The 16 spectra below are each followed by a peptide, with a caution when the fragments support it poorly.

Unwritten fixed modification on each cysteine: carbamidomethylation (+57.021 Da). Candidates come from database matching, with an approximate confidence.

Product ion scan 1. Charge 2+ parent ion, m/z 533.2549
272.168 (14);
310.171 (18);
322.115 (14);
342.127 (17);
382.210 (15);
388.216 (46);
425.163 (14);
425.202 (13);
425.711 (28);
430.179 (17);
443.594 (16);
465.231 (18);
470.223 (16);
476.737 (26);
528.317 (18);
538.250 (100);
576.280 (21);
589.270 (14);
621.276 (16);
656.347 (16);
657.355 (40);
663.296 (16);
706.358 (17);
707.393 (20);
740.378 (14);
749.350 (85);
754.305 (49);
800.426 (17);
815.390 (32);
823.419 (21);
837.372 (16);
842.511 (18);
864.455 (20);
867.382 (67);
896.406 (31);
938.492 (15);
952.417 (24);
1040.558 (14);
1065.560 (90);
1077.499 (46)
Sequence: LDFNEHYK
How sure: tentative
Fragment ions: 952.417 -> y7, 576.280 -> y4, 310.171 -> y2, 837.372 -> y6

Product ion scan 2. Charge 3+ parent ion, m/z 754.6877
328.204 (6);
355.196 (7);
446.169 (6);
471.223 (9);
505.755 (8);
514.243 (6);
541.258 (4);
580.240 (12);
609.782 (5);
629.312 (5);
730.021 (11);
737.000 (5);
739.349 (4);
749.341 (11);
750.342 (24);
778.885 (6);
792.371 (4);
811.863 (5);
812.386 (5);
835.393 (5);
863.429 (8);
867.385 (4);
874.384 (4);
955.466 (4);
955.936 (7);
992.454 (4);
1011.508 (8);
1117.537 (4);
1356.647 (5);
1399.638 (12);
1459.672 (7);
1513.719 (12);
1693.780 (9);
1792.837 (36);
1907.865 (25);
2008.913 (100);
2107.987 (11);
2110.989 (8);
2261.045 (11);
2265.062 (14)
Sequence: not identified

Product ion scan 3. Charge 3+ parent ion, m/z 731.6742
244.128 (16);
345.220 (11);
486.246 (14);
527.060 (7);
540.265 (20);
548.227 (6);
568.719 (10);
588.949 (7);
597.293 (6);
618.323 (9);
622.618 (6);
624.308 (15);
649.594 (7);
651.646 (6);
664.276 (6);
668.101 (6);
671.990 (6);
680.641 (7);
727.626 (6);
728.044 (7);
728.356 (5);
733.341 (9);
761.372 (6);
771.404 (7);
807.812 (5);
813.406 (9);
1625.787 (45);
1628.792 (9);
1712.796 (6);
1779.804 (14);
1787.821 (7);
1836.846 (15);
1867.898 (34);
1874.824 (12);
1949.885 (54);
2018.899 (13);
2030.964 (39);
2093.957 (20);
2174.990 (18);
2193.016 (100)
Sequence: none found

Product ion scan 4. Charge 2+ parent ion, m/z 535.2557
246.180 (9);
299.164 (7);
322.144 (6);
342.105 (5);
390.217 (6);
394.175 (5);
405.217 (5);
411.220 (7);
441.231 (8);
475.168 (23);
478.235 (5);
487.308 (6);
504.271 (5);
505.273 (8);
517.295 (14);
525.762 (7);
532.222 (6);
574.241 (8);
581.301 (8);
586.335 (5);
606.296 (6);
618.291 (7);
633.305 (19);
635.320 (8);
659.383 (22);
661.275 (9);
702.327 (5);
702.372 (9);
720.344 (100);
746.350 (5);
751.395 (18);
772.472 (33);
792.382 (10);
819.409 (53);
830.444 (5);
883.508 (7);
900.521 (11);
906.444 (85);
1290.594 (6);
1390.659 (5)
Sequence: YSVSEEEVK
How sure: good
PTMs: none; Residues whose order the peaks leave open: V8-K9
Fragment ions: 720.344 -> y6, 906.444 -> y8, 819.409 -> y7, 475.168 -> internal SEEE, 633.305 -> y5, 246.180 -> y2, 702.327 -> y6-H2O, 504.271 -> y4

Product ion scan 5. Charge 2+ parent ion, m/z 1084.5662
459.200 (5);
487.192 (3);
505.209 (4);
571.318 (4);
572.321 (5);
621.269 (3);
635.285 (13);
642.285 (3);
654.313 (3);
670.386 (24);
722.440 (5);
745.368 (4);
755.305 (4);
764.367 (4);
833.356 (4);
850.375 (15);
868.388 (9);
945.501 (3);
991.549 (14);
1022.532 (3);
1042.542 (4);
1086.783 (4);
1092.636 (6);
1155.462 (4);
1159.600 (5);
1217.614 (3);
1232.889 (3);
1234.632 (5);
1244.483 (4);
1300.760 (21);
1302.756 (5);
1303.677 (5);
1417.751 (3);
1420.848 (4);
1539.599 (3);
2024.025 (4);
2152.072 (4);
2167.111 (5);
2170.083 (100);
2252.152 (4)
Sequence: no reliable match

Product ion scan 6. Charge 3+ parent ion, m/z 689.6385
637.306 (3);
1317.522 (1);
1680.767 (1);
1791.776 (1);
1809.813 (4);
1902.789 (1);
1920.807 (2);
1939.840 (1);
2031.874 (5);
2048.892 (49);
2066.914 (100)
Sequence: QEEEREQGSDEISHHEK
How sure: good
PTMs: none; Residues whose order the peaks leave open: Q1-E2, E4-E11, S13-H15
Fragment ions: 2066.914 -> precursor, 1809.813 -> y15, 637.306 -> y5, 1920.807 -> b16, 1317.522 -> b11, 1680.767 -> y14, 1902.789 -> b16-H2O, 1791.776 -> b15

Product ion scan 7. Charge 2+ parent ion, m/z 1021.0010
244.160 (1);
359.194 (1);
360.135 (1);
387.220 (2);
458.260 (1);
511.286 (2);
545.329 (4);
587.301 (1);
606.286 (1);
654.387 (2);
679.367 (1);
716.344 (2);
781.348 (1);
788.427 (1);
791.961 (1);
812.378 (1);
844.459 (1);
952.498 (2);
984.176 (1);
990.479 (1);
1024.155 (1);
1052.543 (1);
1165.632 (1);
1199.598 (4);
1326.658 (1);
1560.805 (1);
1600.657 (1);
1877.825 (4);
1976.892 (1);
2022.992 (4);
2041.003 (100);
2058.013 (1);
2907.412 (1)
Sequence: KTEEVECLTYGWSLTPK
How sure: good
PTMs: only the fixed ones; Residues whose order the peaks leave open: K1-E3, E4-V5, T9-Y10, G11-W12, S13-K17
Fragment ions: 2041.003 -> precursor, 545.329 -> y5, 716.344 -> b6, 359.194 -> b3, 788.427 -> y7, 1165.632 -> y10, 587.301 -> b5, 1052.543 -> y9

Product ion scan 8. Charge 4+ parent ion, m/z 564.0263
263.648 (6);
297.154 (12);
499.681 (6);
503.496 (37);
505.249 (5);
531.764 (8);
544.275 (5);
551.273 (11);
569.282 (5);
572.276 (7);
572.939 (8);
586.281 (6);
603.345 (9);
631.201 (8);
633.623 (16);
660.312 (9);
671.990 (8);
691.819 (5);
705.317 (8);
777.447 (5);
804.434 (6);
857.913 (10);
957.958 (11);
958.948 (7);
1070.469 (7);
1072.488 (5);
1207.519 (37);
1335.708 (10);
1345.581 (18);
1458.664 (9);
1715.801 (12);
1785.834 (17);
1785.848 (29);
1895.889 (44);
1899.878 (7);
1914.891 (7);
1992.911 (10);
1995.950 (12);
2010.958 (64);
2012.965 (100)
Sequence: ELPQASGLLHHCCFYKHR
How sure: good
PTMs: only the fixed ones; Residues whose order the peaks leave open: P3-Q4, S6-H10, C12-R18
Fragment ions: 2010.958 -> y16, 1895.889 -> y15-H2O, 503.496 -> y16(4+), 1207.519 -> y8, 1785.848 -> y14, 297.154 -> internal PQA, 857.913 -> y13(2+), 631.201 -> internal CCFY, 531.764 -> y17(4+), 572.276 -> y13(3+), 1070.469 -> y7

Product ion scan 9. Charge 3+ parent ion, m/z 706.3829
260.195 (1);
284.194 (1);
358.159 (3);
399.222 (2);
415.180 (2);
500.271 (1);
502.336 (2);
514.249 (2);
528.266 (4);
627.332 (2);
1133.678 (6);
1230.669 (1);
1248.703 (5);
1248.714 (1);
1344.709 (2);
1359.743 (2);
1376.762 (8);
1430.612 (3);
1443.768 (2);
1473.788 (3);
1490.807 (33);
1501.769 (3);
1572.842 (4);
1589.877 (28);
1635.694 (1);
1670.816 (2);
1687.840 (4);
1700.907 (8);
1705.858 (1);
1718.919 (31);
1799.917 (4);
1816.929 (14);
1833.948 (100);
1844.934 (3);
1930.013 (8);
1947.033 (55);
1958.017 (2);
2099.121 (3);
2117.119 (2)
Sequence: GLIDEVNQDFTNRINKLK
How sure: firm
PTMs: none; Residues whose order the peaks leave open: G1-L2, F10-I14, N15-K16, L17-K18
Fragment ions: 1833.948 -> y15, 1947.033 -> y16, 1490.807 -> y12, 1718.919 -> y14, 1589.877 -> y13, 1816.929 -> y15-NH3, 1376.762 -> y11, 1700.907 -> y14-H2O, 1930.013 -> y16-NH3, 1133.678 -> y9, 1248.703 -> y10, 1572.842 -> y13-NH3, 528.266 -> b5, 1473.788 -> y12-NH3, 358.159 -> internal IDE, 399.222 -> b4, 627.332 -> b6, 1359.743 -> y11-NH3, 502.336 -> y4, 500.271 -> a5, 284.194 -> b3, 260.195 -> y2

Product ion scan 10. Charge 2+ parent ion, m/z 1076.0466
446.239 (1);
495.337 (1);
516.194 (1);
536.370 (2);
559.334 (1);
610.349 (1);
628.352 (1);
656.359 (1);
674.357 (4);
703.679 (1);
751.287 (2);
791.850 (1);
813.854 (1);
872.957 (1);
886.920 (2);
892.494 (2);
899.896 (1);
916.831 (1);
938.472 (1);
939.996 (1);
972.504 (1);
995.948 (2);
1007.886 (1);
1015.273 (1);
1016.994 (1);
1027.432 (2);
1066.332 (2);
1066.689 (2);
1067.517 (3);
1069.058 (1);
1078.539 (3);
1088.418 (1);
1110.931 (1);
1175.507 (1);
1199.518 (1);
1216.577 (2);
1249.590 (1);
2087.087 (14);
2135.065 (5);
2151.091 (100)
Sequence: M[Oxidation]KGLIDEVNQDFTNRINK
How sure: good
PTMs: oxidation on M1; Residues whose order the peaks leave open: M1-K2, G3-L4, E7-D11, F12-K18
Fragment ions: 674.357 -> b6, 1067.517 -> precursor-NH3(2+), 892.494 -> y7, 610.349 -> b6-CH4SO, 938.472 -> y16(2+), 446.239 -> b4, 559.334 -> b5

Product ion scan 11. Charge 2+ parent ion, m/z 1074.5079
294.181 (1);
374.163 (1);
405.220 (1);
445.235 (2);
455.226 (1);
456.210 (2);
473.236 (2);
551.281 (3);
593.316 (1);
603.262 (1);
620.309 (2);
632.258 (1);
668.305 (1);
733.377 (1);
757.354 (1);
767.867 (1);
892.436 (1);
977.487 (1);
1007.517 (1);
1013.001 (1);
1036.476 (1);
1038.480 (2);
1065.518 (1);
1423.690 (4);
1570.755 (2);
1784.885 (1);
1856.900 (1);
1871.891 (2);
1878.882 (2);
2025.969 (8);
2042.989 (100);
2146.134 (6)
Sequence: no confident match

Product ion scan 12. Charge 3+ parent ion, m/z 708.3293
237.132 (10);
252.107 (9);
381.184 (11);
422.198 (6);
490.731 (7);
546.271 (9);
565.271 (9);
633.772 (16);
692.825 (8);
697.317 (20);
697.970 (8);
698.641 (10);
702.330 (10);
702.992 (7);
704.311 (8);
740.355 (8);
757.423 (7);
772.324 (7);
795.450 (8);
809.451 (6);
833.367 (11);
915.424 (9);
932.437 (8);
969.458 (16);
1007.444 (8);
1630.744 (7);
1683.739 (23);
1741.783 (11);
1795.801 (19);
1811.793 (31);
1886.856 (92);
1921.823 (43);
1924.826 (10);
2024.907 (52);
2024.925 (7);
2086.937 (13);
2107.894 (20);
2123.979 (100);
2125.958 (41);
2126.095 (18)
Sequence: not identified

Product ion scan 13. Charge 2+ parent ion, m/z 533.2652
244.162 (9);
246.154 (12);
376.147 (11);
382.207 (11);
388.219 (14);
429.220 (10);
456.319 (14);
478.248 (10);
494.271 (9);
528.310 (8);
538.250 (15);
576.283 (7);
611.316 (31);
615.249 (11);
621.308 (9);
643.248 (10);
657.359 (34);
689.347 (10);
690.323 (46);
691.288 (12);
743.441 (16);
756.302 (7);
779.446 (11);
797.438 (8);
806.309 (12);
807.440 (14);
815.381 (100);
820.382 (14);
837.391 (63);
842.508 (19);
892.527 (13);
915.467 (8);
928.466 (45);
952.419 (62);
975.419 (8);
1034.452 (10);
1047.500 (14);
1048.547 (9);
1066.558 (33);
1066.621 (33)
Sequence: HLGWNPDAR
How sure: tentative
Fragment ions: 815.381 -> y7, 928.466 -> y8, 820.382 -> b7, 246.154 -> y2

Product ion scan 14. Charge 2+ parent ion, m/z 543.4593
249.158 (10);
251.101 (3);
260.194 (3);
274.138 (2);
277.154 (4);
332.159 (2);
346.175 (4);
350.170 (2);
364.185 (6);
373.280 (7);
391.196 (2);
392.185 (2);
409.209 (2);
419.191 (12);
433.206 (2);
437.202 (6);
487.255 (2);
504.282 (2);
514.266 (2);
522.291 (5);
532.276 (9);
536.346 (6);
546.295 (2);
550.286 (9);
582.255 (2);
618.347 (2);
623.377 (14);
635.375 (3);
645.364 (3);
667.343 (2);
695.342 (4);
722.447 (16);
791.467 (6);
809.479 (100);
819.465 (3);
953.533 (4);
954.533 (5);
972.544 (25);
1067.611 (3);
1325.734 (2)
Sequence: unassigned

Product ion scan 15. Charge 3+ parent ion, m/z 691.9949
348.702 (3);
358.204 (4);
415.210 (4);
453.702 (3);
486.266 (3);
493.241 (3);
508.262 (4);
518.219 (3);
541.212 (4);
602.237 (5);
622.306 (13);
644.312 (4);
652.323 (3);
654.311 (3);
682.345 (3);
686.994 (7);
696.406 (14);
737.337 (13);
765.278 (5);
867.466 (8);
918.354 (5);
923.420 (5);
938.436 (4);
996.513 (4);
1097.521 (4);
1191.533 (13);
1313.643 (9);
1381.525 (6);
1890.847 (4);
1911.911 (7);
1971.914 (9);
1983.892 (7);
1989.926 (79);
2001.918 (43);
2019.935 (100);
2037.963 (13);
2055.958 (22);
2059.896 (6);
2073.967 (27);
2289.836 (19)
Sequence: unassigned

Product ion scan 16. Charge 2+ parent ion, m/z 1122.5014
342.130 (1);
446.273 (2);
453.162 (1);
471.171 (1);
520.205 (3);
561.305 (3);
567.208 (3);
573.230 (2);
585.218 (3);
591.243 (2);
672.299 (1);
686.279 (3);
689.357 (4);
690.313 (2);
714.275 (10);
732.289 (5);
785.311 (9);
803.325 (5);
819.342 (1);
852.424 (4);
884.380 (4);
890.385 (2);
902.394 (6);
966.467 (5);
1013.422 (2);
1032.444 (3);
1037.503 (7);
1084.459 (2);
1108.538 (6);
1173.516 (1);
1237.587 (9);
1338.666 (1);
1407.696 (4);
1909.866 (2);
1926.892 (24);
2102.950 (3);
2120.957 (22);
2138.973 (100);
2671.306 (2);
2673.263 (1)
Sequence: not identified

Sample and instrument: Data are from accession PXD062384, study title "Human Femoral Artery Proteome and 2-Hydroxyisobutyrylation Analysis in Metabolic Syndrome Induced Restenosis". This one is from Homo sapiens. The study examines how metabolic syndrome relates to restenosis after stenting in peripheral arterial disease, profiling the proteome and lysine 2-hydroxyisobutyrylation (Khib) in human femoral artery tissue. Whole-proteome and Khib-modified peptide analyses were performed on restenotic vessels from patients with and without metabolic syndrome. Digestion was done with trypsin. Instrument for these spectra: timsTOF Pro. The software merged each recognised isotope cluster into one peak at charge 1.